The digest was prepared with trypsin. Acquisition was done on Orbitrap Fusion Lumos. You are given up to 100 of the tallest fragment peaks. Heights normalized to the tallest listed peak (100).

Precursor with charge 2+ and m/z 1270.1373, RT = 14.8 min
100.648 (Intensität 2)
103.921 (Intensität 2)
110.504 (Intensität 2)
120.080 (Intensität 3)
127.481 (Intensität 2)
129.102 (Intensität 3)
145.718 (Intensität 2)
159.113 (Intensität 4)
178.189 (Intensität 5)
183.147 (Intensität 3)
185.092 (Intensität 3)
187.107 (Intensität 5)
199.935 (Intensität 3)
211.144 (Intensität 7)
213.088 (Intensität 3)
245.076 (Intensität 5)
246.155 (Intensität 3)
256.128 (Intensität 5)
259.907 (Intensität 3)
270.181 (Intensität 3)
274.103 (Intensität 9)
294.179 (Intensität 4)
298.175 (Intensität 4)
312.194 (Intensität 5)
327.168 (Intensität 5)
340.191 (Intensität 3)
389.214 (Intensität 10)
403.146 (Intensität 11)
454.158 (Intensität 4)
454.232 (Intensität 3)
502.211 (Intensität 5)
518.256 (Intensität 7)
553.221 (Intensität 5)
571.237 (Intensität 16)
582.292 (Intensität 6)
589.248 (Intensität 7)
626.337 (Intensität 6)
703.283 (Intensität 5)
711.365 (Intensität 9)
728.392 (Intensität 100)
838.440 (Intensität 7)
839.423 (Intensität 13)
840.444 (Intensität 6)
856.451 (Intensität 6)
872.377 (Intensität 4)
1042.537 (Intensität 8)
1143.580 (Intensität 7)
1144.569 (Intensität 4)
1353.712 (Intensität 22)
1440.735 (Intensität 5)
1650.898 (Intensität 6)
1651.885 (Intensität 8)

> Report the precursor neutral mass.
M = (m/z − 1.00728) × 2 = 2538.260 Da.

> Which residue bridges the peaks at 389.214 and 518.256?
They sit 129.042 apart, and that matches glutamate (E) (residue mass 129.043).

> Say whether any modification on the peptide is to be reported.
Modifications to report: none.

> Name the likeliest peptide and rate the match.
SVSADEVNSPLSPLTWQPLENQK
Certainty: confident
Other possibilities: none

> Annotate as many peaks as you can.
728.392: y6+
1353.712: y11+
571.237: b6-H2O+
839.423: y7-NH3+
403.146: SADE internal
389.214: y3+
711.365: y6-NH3+
274.103: SAD internal
1042.537: y8+
589.248: b6+
1143.580: y9+
838.440: y7-H2O+
518.256: y4+
211.144: PL internal
1650.898: y14+
856.451: y7+
187.107: b2+
312.194: PLT internal
256.128: b3-H2O+
1440.735: y12+
245.076: DE internal
327.168: b4-H2O+
294.179: PLT-H2O internal
159.113: a2+
298.175: SPL internal
183.147: PL-CO internal
454.232: PLEN internal
129.102: y1-H2O+
185.092: SP internal

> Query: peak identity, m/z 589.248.
Assignment for m/z 589.248: b6+, i.e. the first 6 residues (SVSADE), charge 1+.

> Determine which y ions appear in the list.
y3, y4, y6, y7, y8, y9, y11, y12 and y14.

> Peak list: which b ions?
b2 and b6.

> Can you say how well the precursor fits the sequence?
With a calculated m/z of 1270.1374, the error comes to -0.1 ppm.